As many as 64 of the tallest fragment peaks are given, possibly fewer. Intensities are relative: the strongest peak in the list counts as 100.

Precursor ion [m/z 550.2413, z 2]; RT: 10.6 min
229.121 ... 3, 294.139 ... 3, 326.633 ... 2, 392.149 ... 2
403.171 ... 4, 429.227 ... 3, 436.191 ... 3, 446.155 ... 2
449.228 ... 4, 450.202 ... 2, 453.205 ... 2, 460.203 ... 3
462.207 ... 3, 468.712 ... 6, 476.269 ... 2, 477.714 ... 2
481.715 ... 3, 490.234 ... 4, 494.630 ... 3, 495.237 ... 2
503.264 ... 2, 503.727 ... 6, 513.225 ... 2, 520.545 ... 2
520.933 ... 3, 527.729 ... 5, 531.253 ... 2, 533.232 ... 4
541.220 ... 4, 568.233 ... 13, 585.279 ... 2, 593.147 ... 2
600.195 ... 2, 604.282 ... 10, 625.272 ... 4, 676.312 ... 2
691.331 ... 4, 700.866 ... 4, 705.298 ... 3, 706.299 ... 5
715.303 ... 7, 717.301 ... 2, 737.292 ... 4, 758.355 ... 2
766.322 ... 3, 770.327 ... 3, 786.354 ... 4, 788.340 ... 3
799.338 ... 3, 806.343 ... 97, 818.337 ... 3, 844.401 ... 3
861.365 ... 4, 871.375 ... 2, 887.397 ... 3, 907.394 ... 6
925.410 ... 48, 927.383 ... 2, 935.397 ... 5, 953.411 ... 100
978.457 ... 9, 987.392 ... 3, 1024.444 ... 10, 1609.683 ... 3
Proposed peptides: {"THPGGPGSDFAG": "99%"}
Calculated mass: 1098.4730 Da
Explained intensity: 62%
Bonds covered: 6 of 11
Peptide ends: one end was not made by the enzyme
Peak labels:
y3: 294.139
b5: 450.202
int. PGGPGS: 453.205
b11-18^2: 503.727
b7: 604.282
b9-18: 788.340
b9: 806.343
y10: 861.365
a10: 925.410
b10-18: 935.397
b10: 953.411
b11: 1024.444

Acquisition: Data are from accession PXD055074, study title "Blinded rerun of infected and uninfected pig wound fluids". Organism(s): Sus scrofa domesticus. Recorded for this sample: material: wound fluid from dressing; time: 24 hours post infection (day 1); extract: endogenous peptides (30 kDa filtrate). Proteolysis: trypsin. The data come from timsTOF HT.